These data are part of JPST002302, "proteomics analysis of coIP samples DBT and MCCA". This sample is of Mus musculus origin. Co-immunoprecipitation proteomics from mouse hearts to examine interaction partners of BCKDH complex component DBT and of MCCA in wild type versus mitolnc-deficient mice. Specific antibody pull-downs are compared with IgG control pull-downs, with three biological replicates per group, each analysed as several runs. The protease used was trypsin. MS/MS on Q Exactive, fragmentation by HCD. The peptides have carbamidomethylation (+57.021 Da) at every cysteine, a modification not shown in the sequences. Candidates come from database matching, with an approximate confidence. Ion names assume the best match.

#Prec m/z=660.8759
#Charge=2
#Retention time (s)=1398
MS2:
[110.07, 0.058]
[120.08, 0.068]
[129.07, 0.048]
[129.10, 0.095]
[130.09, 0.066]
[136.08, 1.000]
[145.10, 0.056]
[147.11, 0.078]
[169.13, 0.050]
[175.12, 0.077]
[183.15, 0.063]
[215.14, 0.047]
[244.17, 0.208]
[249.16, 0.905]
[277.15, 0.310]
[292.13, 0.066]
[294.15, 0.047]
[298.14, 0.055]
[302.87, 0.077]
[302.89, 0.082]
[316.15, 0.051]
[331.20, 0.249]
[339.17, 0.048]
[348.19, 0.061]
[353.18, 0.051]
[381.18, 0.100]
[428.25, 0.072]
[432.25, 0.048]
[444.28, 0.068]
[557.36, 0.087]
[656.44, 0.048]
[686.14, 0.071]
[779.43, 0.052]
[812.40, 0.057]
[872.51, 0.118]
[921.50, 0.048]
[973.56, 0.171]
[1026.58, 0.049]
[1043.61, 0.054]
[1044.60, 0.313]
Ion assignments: 147.11 = y1 +K, 244.17 = y2 +P, 331.20 = y3 +S, 444.28 = y4 +L, 557.36 = y5 +L, 656.44 = y6 +V, 872.51 = y8 +SQ[+0.9840], 973.56 = y9 +T, 1044.60 = y10 +A, 277.15 = b2 +YL, 348.19 = b3 +A, 129.10 = y1-H2O, 130.09 = y1-NH3, 1026.58 = y10-H2O, 249.16 = a2, 298.14 = SQ[+0.9840]V-H2O internal, 316.15 = SQ[+0.9840]V internal, 136.08 = imm(Y)
Top hit: YLATSQ[+0.9840]VLLSPK
Chance of being right: 0.98
Modified residues: deamidation on Q6
Calculated monoisotopic mass: 1319.7337 Da
Mass error: +2.7 ppm
Bond coverage: 9 of 11
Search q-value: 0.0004
Protein's organism: Mus musculus
Precursor neutral mass: 1319.737 Da